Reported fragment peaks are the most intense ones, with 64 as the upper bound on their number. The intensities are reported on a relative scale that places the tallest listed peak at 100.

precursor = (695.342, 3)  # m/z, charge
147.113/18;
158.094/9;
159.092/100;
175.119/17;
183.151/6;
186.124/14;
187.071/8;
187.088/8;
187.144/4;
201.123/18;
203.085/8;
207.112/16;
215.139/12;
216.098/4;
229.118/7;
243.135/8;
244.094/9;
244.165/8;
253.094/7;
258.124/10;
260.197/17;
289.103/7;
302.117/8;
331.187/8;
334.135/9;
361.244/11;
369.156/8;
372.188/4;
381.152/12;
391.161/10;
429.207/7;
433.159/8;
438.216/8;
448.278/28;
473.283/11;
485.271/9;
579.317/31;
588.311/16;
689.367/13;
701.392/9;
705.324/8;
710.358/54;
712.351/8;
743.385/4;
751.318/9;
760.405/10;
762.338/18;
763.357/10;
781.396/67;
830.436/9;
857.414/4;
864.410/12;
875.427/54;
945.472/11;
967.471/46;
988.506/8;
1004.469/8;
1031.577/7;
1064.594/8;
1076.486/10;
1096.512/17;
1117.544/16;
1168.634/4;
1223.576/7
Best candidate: IGKGEGFADLEWAMMSTIK
Est. probability: 0.99
Monoisotopic mass: 2083.0118 Da
Precursor neutral mass: 2083.004 Da
Ions assigned:
147.113 y1
159.092 immonium W
186.124 internal-GK
187.071 internal-GE
187.144 internal-TI-CO
201.123 internal-DL-CO
203.085 internal-AM
215.139 internal-TI
229.118 internal-DL
243.135 b5++
244.094 internal-GEG
258.124 internal-WA
260.197 y2
361.244 y3
372.188 b8-NH3++
391.161 internal-GEGF
429.207 b9-H2O++
438.216 b9++
448.278 y4
485.271 b5
579.317 y5
689.367 b7
710.358 y6
760.405 b8
763.357 y13-NH3++
781.396 y7
857.414 b9-H2O
875.427 b9
967.471 y8
988.506 b10
1096.512 y9
1117.544 b11

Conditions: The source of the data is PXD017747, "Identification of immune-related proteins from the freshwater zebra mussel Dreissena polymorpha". Organism of origin: Dreissena polymorpha. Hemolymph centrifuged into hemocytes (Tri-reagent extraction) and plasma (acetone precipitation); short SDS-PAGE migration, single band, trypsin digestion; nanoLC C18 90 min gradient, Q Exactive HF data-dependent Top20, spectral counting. Peptides were produced with trypsin as the protease. Instrument | Q Exactive HF.